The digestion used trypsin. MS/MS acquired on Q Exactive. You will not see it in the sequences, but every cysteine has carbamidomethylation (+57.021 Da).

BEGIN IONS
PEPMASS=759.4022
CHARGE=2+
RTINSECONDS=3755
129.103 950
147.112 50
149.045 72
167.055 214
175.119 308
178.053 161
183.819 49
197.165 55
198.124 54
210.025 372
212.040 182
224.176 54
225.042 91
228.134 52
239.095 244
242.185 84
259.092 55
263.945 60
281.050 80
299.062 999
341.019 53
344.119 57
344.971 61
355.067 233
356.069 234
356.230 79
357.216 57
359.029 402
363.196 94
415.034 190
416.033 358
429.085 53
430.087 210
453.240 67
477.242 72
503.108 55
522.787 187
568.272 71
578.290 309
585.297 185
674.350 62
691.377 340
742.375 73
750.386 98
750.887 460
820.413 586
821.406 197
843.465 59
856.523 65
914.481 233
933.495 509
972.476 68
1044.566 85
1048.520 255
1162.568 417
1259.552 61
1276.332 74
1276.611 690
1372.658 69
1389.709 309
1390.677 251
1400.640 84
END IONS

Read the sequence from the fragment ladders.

The precursor's neutral mass is 1516.790 Da, given m/z 759.4022 and charge 2+.

y series from the C-terminal end, starting value H2O + H+ (19.018):
y1 175.119: +156.101 = R
y3 363.196: +188.077 = maybe G + M, or S + T; order not shown
y4 477.242: +114.046 = N
y5 578.290: +101.048 = T
y6 691.377: +113.087 = L/I
y7 820.413: +129.036 = E
y8 933.495: +113.082 = L/I
y9 1048.520: +115.025 = D
y10 1162.568: +114.048 = N
y11 1276.611: +114.043 = N
y12 1389.709: +113.098 = L/I
From: last y ion; to: whole peptide (MH+); difference: 128.09 = K

Reading from the N-terminal end, the b series starts at a proton (1.007):
b2 242.185: +241.178 = maybe K + L/I; order not shown
b3 356.230: +114.045 = N
b5 585.297: +229.067 = maybe D + N; order not shown

Reading, N- to C-terminus: KLNNDLELTN[188.077]R (unresolved stretches are given as masses). L stands for leucine or isoleucine, which have the same mass.

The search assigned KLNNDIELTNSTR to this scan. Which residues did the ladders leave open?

188.077 Da is ST, whose residues add up to 188.080.
Its calculated mass is 1516.785 Da, and the precursor gives 1516.790.

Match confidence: 0.99
Labelled peaks: 175.119 -> y1 | 363.196 -> y3 | 477.242 -> y4 | 578.290 -> y5 | 691.377 -> y6 | 820.413 -> y7 | 933.495 -> y8 | 1048.520 -> y9 | 1162.568 -> y10 | 1276.611 -> y11 | 1389.709 -> y12 | 242.185 -> b2 | 356.230 -> b3 | 585.297 -> b5 | 674.350 -> y6-NH3 | 1372.658 -> y12-NH3 | 224.176 -> b2-H2O | 453.240 -> b4-NH3 | 568.272 -> b5-NH3 | 750.386 -> parent-H2O²⁺ | 750.887 -> parent-NH3²⁺ | 228.134 -> int(LN) | 344.119 -> int(NND)